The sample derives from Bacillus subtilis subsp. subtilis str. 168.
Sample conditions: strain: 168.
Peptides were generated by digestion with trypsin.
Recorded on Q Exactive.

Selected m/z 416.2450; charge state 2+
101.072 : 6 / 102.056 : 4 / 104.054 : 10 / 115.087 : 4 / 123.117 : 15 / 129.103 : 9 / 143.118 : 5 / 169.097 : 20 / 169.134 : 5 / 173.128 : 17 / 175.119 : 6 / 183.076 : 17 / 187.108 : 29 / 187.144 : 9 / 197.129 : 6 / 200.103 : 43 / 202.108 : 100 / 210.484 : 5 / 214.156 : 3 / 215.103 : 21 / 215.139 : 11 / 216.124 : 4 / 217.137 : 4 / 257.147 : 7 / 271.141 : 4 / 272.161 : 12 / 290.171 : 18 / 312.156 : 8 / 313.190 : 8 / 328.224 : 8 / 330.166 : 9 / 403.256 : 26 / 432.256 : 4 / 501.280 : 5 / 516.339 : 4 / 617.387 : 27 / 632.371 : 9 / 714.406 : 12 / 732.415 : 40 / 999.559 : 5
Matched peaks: 290.171 is y2 +E[Methyl]K; 403.256 is y3 +L; 516.339 is y4 +I; 617.387 is y5 +T; 732.415 is y6 +D; 215.103 is b2 +VD; 129.103 is y1-H2O; 272.161 is y2-H2O; 714.406 is y6-H2O; 187.108 is a2; 312.156 is int DTI-H2O; 328.224 is int TIL; 330.166 is int DTI
Peptide matches:
* VDTILE[Methyl]K: 90%
Chemical formula: C37H66N8O13 | Calculated mass: 830.4749 Da | Error: +0.6 ppm | Explained intensity: 40% | Protein match: Sporulation-control protein spo0M (spo0M, P71088) | Organism: Bacillus subtilis | Precursor neutral mass: 830.475 Da